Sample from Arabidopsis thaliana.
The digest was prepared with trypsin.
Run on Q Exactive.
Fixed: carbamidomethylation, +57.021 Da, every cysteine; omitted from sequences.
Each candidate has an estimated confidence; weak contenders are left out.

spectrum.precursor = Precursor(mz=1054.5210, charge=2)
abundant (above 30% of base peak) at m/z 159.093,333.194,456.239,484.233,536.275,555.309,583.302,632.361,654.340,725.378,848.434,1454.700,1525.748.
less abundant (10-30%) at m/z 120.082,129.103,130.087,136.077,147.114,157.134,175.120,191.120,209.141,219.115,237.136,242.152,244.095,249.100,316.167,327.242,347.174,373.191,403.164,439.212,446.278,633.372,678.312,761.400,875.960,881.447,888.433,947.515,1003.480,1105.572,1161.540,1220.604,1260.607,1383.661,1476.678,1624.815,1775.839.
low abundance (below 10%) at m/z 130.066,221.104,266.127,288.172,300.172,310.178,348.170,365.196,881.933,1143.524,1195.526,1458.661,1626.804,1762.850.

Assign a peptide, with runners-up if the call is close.
AFQHVAAYDSAVSEWLWK
Conf.: firm

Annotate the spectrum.
484.233,b4
583.302,b5
1525.748,y13
159.093,imm(W)
333.194,y2
456.239,a4
654.340,b6
555.309,a5
632.361,y4
848.434,y6
725.378,b7
1454.700,y12
237.136,int HV
1383.661,y11
147.114,y1
1624.815,y14
1105.572,y9
242.152,int VAA
129.103,y1-H2O
1220.604,y10
888.433,b8
446.278,y3
209.141,int HV-CO
120.082,imm(F)
1476.678,b14
1260.607,b12
1161.540,b11
347.174,b3
881.447,y15++
1003.480,b9
136.077,imm(Y)
316.167,y2-NH3
947.515,y7
761.400,y5
1775.839,b16
219.115,b2
130.087,y1-NH3
191.120,a2
403.164,int SEW
266.127,int QH
365.196,int QHV
300.172,int WL
1458.661,b14-H2O
1143.524,b11-H2O

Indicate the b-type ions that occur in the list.
b2, b3, b4, b5, b6, b7, b8, b9, b11, b12, b14 and b16.

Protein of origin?
(thale cress) hypothetical protein (AT9943_LOCUS8524, A0A7G2EHA6), residues 244 to 261 (shared; other genes: 3).